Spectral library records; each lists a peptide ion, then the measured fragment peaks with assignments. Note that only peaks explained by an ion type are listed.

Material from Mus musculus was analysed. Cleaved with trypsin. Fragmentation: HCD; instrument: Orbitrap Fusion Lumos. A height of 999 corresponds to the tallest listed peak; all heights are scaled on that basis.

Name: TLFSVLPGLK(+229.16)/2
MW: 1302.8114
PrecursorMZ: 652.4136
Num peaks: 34
120.0808 108 imm F
155.0817 14 internal-PG
159.1129 14 internal-SV-CO
187.1078 18 internal-SV
187.1441 218 a2
197.1285 18 b2-H2O
207.1128 18 internal-FS-CO
215.1391 182 b2
217.0973 22 internal-FS-H2O
230.1702 200 whole tag
233.1651 15 internal-LF-CO
235.1077 55 internal-FS
261.1597 17 internal-LF
268.1657 10 internal-LPG
300.1923 11 internal-SVL
310.2127 16 internal-VLP
316.1657 76 internal-FSV-H2O
330.1819 23 internal-LFS-H2O
334.1767 13 internal-FSV
344.1976 13 b3-H2O
348.1922 14 internal-LFS
362.2080 31 b3
376.2759 283 y1
431.2292 97 b4-H2O
449.2398 23 b4
489.3599 82 y2
530.2992 21 b5-H2O
546.3815 134 y3
625.4238 21 y4-H2O
643.4341 999 y4
756.5177 209 y5
855.5861 17 y6
942.6166 29 y7
1089.6821 19 y8
Chance of being right: 99%

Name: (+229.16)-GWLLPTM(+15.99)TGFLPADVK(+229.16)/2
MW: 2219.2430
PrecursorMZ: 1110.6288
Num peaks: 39
120.0807 17 imm F
199.1075 14 internal-PT
230.1700 302 whole tag
259.1965 22 a1
284.1240 45 internal-PAD
287.1916 191 b1
328.1325 17 internal-PTM(+15.99)-H2O
346.1435 13 internal-PTM(+15.99)
376.2757 262 y1
383.1922 21 internal-PADV
445.2761 275 a2
473.2710 605 b2
475.3440 501 y2
558.3601 223 a3
586.3550 999 b3
590.3709 109 y3
651.2800 20 internal-PTM(+15.99)TGF
661.4088 22 y4
671.4439 142 a4
699.4388 647 b4
740.4502 24 y5-H2O
758.4605 774 y5
869.5447 21 a6
871.5439 104 y6
897.5388 52 b6
980.5750 37 b7-CH4SO
1018.6147 27 y7
1075.6324 126 y8
1081.6222 20 b8-CH4SO
1138.6461 25 b9-CH4SO
1176.6808 45 y9
1285.7151 41 b10-CH4SO
1360.7623 23 y11-CH4SO
1361.7694 24 y11-CH4SO iso1
1398.7968 38 b11-CH4SO
1457.8177 197 y12-CH4SO
1521.8165 25 y12
1570.9056 21 y13-CH4SO
1681.9219 14 b14-CH4SO
Chance of being right: 99%

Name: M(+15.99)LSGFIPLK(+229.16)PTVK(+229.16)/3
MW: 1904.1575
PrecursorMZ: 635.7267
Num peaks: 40
120.0808 101 imm F
183.1491 15 internal-IP-CO
197.1285 78 b2-CH4SO
211.1441 10 internal-IP
230.1702 251 whole tag
233.1318 299 a2
261.1269 154 b2
274.1189 11 internal-SGF-H2O
284.1607 33 b3-CH4SO
292.1293 85 internal-SGF
348.1590 41 b3
376.2760 134 y1
387.1700 11 b4-H2O
405.1805 20 b4
405.2136 17 internal-LSGF
471.3494 19 internal-LK(+229.16)
475.3445 53 y2
488.2508 36 b5-CH4SO
515.8553 154 y5++
524.2540 52 a5
552.2493 32 b5
568.4024 214 internal-PLK(+229.16)
572.3974 50 y6++
576.3923 43 y3
601.3347 21 b6-CH4SO
611.9180 14 y7-H2O++
620.9235 999 y7++
655.4344 30 y4-H2O
673.4447 651 y4
677.4655 122 y8++
681.4861 31 internal-IPLK(+229.16)
750.9991 19 y9++
766.5023 21 internal-PLK(+229.16)PT
779.5103 74 y10++
823.0262 107 y11++
865.5707 40 internal-PLK(+229.16)PTV
879.5690 13 y12++
1030.7021 59 y5
1143.7849 24 y6
1240.8385 161 y7
Chance of being right: 99%